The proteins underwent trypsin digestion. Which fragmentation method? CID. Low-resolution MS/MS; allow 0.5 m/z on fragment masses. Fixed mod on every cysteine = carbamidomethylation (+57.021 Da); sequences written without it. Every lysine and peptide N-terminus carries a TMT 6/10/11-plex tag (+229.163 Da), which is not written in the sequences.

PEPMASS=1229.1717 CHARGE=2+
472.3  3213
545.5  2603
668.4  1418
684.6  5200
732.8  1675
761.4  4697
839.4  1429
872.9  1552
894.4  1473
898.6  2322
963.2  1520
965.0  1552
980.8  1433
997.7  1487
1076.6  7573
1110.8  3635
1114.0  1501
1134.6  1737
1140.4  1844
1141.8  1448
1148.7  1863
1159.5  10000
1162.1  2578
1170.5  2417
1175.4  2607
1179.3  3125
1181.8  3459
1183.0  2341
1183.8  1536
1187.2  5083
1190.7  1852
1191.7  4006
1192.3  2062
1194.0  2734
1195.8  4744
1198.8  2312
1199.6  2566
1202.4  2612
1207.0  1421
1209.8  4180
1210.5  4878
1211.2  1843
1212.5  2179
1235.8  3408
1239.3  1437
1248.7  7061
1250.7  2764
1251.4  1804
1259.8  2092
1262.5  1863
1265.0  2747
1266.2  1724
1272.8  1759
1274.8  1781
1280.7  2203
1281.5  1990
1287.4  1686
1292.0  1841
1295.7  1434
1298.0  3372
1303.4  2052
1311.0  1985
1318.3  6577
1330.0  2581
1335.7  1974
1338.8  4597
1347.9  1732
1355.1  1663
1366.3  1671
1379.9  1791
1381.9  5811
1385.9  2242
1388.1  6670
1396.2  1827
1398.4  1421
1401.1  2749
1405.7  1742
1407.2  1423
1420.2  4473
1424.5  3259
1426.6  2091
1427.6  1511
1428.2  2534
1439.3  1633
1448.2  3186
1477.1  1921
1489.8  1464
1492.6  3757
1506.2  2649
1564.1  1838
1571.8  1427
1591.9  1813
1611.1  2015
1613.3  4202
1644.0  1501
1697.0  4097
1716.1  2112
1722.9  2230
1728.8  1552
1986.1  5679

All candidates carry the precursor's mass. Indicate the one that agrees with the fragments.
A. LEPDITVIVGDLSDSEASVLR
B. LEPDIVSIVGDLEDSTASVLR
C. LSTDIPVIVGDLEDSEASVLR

Which one? A, LEPDITVIVGDLSDSEASVLR.

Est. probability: 99%
Fragment ions: 545.5 -> y(5); 761.4 -> y(7); 1076.6 -> y(10); 1191.7 -> y(11); 1248.7 -> y(12); 1347.9 -> y(13); 1986.1 -> y(19); 472.3 -> b(2); 684.6 -> b(4); 898.6 -> b(6); 997.7 -> b(7); 1110.8 -> b(8); 1209.8 -> b(9); 1381.9 -> b(11); 1697.0 -> b(14); 1564.1 -> b(13)-H2O; 1181.8 -> a(9)